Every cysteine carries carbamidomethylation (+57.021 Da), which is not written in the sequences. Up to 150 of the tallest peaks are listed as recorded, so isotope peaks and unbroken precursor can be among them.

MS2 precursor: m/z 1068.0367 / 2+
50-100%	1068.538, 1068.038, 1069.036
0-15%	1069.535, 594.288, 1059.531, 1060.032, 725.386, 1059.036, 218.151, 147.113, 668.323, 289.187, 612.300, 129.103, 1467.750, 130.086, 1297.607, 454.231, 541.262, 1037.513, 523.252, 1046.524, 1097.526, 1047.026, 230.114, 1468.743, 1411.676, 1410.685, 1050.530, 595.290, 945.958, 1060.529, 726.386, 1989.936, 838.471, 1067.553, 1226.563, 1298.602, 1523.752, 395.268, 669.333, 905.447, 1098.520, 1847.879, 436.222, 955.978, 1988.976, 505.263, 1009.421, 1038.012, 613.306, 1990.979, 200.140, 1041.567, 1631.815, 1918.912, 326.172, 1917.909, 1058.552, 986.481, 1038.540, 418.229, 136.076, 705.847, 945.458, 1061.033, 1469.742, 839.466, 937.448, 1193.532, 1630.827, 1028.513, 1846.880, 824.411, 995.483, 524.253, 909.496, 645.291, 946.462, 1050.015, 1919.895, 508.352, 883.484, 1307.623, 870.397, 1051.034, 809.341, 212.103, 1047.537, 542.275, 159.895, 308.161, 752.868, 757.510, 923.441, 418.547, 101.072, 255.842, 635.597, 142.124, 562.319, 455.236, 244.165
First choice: (pyro)-QITQSALLAEARSDYSEAAK - 0.99
Mods: cyclisation to pyroglutamate on the N-terminus
Elemental formula: C91H147N25O34
Calculated mass: 2134.0542 Da
Matched intensity: 91%
Source protein: DNA-dependent protein kinase catalytic subunit (PRKDC, P78527)
Species: Homo sapiens
Labelled peaks:
| m/z | ion |
|---|---|
| 147.113 | y1 +K |
| 218.151 | y2 +A |
| 289.187 | y3 +A |
| 418.229 | y4 +E |
| 505.263 | y5 +S |
| 668.323 | y6 +Y |
| 870.397 | y8 +SD |
| 1097.526 | y10 +AR |
| 1226.563 | y11 +E |
| 1297.607 | y12 +A |
| 1410.685 | y13 +L |
| 705.847 | y13++ |
| 1523.752 | y14 +L |
| 905.447 | y17++ +QSA |
| 955.978 | y18++ +T |
| 326.172 | b3 +(pyro)-QIT |
| 454.231 | b4 +Q |
| 541.262 | b5 +S |
| 612.300 | b6 +A |
| 725.386 | b7 +L |
| 838.471 | b8 +L |
| 909.496 | b9 +A |
| 1038.540 | b10 +E |
| 1467.750 | b14 |
| 1630.827 | b15 +Y |
| 1846.880 | b17 +SE |
| 1917.909 | b18 +A |
| 1988.976 | b19 +A |
| 129.103 | y1-H2O |
| 130.086 | y1-NH3 |
| 200.140 | y2-H2O |
| 308.161 | b3-H2O |
| 436.222 | b4-H2O |
| 523.252 | b5-H2O |
| 594.288 | b6-H2O |
| 986.481 | b19-NH3++ |
| 1059.036 | precursor-H2O++ |
| 1068.038 | precursor++ |
| 212.103 | TQ-H2O internal |
| 230.114 | TQ internal |
| 101.072 | Q immonium |
| 136.076 | Y immonium |
| 455.236 | b4 isotope |
| 524.253 | b5-H2O isotope |
| 595.290 | b6-H2O isotope |
| 613.306 | b6 isotope |
| 726.386 | b7 isotope |
| 1059.531 | precursor-H2O++ isotope |
| 1060.032 | precursor-H2O++ 2nd isotope |
| 1060.529 | precursor-H2O++ 3rd isotope |
| 1068.538 | precursor++ isotope |
| 1069.036 | precursor++ 2nd isotope |
| 1069.535 | precursor++ 3rd isotope |
| 1098.520 | y10 isotope |
| 1298.602 | y12 isotope |
| 1468.743 | b14 isotope |
| 1469.742 | b14 2nd isotope |
| 1918.912 | b18 isotope |

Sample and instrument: Material from Homo sapiens was analysed. Sample details: material: colorectal tissue, microdissected cells (FFPE); clinical group: cancer. The digestion used trypsin. The method of fragmentation was HCD.